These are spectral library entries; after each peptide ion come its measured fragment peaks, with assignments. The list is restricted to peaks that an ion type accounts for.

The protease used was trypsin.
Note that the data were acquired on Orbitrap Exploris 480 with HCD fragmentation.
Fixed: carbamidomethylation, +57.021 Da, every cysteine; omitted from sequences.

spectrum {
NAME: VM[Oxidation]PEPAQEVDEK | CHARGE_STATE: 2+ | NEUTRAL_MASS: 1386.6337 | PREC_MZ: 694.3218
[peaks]
101.107, 2 imm K
129.102, 16 y1-H2O
130.086, 2 y1-NH3
147.112, 6 y1
183.113, 4 b2-CH4SO
199.107, 8 int. PE-CO
227.102, 16 int. PE
247.111, 39 b2
258.144, 2 y2-H2O
276.156, 4 y2
297.156, 2 int. PAQ
391.183, 2 y3
426.197, 2 int. EPAQ
458.225, 11 y8^2
473.208, 2 b4
525.269, 2 int. PAQEV
571.271, 20 y10^2
612.790, 2 y11-CH4SO^2
619.296, 3 y5
640.292, 4 int. PAQEVD
644.791, 5 y11^2
652.291, 3 int. PEPAQE
662.322, 6 precursor-CH4SO^2
685.316, 4 precursor-H2O^2
747.354, 2 y6
751.357, 4 b7-H2O
769.355, 2 b7
897.436, 2 y8-H2O
915.440, 55 y8
1044.489, 3 y9
1123.523, 3 y10-H2O
1141.535, 100 y10
}
Probability: 0.99

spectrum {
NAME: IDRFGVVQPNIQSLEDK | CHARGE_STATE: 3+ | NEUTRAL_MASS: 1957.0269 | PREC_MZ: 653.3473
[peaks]
101.071, 61 imm Q
102.055, 11 imm E
120.081, 25 imm F
129.102, 59 y1-H2O
130.086, 14 y1-NH3
147.113, 34 y1
201.123, 14 a2
262.142, 17 y2
325.188, 11 int. VQP
522.272, 42 y9^2
589.313, 11 b5
591.299, 27 y5
660.385, 13 a6
688.378, 87 b6
702.325, 15 y6-NH3
719.356, 29 y6
759.450, 21 a7
787.446, 75 b7
832.442, 24 y7
887.513, 15 a8
915.503, 69 b8
946.483, 18 y8
1026.508, 14 y9-NH3
1043.536, 100 y9
}
Probability: 0.99